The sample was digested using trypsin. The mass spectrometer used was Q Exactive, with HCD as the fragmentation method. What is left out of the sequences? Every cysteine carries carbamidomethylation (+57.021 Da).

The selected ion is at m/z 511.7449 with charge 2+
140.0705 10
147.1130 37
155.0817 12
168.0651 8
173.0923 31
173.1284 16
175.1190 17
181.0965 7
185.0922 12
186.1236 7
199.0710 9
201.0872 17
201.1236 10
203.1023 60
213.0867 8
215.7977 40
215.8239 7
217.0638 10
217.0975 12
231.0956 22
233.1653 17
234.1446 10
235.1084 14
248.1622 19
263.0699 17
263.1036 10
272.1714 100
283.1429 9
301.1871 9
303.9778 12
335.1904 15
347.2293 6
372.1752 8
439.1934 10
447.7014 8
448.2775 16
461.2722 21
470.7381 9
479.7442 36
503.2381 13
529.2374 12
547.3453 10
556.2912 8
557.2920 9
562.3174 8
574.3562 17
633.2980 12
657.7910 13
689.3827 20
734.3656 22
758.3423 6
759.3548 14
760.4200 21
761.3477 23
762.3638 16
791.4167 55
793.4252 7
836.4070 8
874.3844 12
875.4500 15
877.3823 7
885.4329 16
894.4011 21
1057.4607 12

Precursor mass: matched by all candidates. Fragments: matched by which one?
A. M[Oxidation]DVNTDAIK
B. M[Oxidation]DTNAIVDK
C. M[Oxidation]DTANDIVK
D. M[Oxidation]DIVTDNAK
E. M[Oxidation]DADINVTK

E, M[Oxidation]DADINVTK.

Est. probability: 99%
What each peak is: 147.1130 y_1 | 199.0710 b_2-CH4SO | 248.1622 y_2 | 263.0699 b_2 | 347.2293 y_3 | 461.2722 y_4 | 479.7442 p-CH4SO 2+ | 574.3562 y_5 | 689.3827 y_6 | 760.4200 y_7 | 875.4500 y_8